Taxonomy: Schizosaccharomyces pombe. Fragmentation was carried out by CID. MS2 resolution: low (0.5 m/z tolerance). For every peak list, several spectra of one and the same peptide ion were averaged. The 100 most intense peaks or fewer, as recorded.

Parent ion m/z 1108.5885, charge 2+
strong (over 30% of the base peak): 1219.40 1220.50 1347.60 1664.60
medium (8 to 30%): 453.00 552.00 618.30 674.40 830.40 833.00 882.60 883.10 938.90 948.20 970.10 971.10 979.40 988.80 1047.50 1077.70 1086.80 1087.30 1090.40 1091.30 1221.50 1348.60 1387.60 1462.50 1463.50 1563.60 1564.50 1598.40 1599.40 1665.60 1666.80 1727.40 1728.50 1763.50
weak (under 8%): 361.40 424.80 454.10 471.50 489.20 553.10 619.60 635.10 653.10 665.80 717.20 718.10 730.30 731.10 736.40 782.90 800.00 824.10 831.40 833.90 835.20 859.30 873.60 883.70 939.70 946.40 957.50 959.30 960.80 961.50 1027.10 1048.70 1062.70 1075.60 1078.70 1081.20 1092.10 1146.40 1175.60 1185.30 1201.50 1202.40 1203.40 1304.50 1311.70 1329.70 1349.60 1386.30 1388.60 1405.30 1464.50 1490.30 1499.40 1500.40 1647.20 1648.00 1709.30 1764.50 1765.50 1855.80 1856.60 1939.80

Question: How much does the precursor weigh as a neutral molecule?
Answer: 2215.162 Da, the result of (m/z minus 1.00728) times 2.

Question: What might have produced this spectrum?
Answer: Q(pyro)EVIVTTDKPYELVEQTIK (99%)

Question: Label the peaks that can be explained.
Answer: 453.00 (b4); 454.10 (b4 isotope); 489.20 (y4); 552.00 (b5); 553.10 (b5 isotope); 635.10 (b6-H2O); 653.10 (b6); 674.40 (y11^2+); 717.20 (y6); 830.40 (y7); 831.40 (y7 isotope); 833.00 (y14^2+); 938.90 (y16^2+); 959.30 (y8); 979.40 (y17-H2O^2+ or b9-H2O); 988.80 (y17^2+); 1202.40 (y10-NH3); 1203.40 (y10-NH3 isotope); 1219.40 (y10); 1220.50 (y10 isotope); 1347.60 (y11); 1348.60 (y11 isotope); 1386.30 (b12); 1462.50 (y12); 1463.50 (y12 isotope); 1499.40 (b13); 1500.40 (b13 isotope); 1563.60 (y13); 1564.50 (y13 isotope); 1664.60 (y14); 1665.60 (y14 isotope); 1855.80 (b16); 1939.80 (b17-NH3)